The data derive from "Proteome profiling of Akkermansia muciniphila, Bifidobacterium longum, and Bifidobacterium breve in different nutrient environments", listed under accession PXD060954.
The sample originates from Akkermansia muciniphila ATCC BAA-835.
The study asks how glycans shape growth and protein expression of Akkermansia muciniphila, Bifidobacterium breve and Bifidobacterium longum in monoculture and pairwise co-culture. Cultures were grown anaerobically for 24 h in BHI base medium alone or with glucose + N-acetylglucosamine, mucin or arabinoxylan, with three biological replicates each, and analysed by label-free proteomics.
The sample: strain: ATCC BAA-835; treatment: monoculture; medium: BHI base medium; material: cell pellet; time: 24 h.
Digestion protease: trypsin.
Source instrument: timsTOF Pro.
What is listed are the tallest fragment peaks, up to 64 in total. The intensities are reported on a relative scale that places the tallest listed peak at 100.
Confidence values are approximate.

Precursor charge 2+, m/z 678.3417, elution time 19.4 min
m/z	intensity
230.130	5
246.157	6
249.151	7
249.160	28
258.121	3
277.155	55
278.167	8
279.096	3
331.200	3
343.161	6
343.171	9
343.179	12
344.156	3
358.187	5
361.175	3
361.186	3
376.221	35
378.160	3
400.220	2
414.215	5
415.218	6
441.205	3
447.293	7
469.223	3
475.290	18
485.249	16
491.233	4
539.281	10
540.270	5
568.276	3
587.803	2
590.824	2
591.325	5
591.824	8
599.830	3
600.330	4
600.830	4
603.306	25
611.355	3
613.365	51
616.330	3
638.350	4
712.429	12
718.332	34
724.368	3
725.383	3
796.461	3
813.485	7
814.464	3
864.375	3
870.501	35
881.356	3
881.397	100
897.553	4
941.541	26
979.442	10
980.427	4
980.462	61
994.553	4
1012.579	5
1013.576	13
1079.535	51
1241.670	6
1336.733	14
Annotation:
| m/z | ion |
|---|---|
| 881.397 | y7 |
| 980.462 | y8 |
| 277.155 | b2 |
| 1079.535 | y9 |
| 376.221 | b3 |
| 718.332 | y6 |
| 249.160 | a2 |
| 603.306 | y5 |
| 475.290 | b4 |
| 343.171 | y3-H2O |
| 447.293 | a4 |
| 246.157 | y2 |
| 540.270 | y9++ |
| 638.350 | b5 |
| 361.186 | y3 |
| 279.096 | int YD |
| 344.156 | y3-NH3 |
| 864.375 | y7-NH3 |
| 441.205 | y7++ |
| 587.803 | y10-H2O++ |
Proposed peptide: YLVVYDLEDAR
Est. probability: 0.99
PTMs: none
Theoretical neutral mass: 1354.6769 Da
Explained intensity: 57%
Backbone bonds with an ion: 7 of 10
From protein: 4-hydroxy-3-methylbut-2-enyl diphosphate reductase (ispH, B2UM22)
Residues: 199-209
Observed mass: 1354.669 Da
Order not fixed by the main ion series: Y1-L2, L7-E8, A10-R11
Likely interfering peptide: GVWAAGTVPVEIR/2 at m/z 677.88, with b4 414.215, b5 485.249, y5 613.365, y6 712.429, y7 813.485, y8 870.501, y9 941.541, y10 1012.579